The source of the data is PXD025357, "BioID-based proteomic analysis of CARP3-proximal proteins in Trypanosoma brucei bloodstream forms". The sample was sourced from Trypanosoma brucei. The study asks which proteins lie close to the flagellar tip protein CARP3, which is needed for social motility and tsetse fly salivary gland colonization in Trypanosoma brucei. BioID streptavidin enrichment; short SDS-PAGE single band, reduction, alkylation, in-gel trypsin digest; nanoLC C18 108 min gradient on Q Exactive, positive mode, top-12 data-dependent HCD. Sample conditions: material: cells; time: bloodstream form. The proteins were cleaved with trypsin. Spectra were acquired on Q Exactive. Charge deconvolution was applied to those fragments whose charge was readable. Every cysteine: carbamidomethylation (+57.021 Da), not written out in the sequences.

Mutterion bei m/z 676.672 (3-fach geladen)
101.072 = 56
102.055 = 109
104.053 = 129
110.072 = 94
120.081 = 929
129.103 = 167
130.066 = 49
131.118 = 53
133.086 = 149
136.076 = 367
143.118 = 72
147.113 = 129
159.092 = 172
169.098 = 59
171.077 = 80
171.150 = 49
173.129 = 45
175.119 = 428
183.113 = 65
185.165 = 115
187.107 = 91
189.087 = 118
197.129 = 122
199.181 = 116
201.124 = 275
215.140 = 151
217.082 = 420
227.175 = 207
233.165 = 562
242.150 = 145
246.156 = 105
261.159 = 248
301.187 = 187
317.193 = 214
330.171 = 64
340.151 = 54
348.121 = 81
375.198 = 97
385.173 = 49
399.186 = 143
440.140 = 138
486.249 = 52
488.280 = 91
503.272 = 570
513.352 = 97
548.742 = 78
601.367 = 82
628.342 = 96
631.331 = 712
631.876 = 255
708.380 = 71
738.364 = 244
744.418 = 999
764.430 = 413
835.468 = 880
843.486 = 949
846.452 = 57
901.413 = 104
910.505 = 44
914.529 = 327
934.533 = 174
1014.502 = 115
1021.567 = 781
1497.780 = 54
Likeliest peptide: IFSEMFGSNTAVIQWAAR
P(correct): 0.99
Modifications: none
Molecular formula: C92H138N24O26S
Calculated mass: 2026.9935 Da
Intensity explained: 53%
From protein: Translation elongation factor 1-beta, putative (Tb10.70.1100, Q38B20)
Position in protein: 29-46
Neutral mass: 2026.994 Da
Matched peaks:
101.072,immonium Q
102.055,immonium E
104.053,immonium M
120.081,immonium F
159.092,immonium W
175.119,y1
189.087,int SE-CO
217.082,int SE
233.165,a2
242.150,int IQ
246.156,y2
261.159,b2
317.193,y3
348.121,int SEM
486.249,y4-NH3
503.272,y4
631.331,y5
744.418,y6
843.486,y7
914.529,y8
1014.502,prec^2